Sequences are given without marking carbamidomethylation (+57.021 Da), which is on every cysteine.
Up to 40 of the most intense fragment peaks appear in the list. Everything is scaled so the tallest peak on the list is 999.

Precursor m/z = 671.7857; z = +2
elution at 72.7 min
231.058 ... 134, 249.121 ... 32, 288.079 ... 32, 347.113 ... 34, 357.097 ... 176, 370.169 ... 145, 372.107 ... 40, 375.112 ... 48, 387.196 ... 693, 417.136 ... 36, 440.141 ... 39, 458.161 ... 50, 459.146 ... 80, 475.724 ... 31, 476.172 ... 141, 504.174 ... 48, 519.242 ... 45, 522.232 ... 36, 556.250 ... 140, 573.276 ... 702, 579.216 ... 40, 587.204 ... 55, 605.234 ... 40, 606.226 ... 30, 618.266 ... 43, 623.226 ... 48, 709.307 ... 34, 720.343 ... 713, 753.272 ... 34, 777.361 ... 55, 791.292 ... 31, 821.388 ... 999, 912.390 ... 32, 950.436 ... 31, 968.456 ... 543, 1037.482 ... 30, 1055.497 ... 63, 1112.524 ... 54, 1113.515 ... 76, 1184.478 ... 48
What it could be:
1) DDGSFTFWPDR (prob. 99%)
Error: -4.3 ppm | Intensity explained: 83% | Measured neutral mass: 1341.557 Da | Residues whose order the peaks leave open: P9-R11
Marked peaks:
| m/z | ion |
|---|---|
| 231.058 | b2 |
| 249.121 | internal-FT |
| 288.079 | b3 |
| 357.097 | b4-H2O |
| 370.169 | y3-NH3 |
| 375.112 | b4 |
| 387.196 | y3 |
| 475.724 | y7-H2O^2 |
| 504.174 | b5-H2O |
| 519.242 | y8-H2O^2 |
| 556.250 | y4-NH3 |
| 573.276 | y4 |
| 623.226 | b6 |
| 720.343 | y5 |
| 821.388 | y6 |
| 950.436 | y7-H2O |
| 968.456 | y7 |
| 1037.482 | y8-H2O |
| 1055.497 | y8 |
| 1112.524 | y9 |

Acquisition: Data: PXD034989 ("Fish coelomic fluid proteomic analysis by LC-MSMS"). Protein cleavage by trypsin. MS instrument: timsTOF Pro.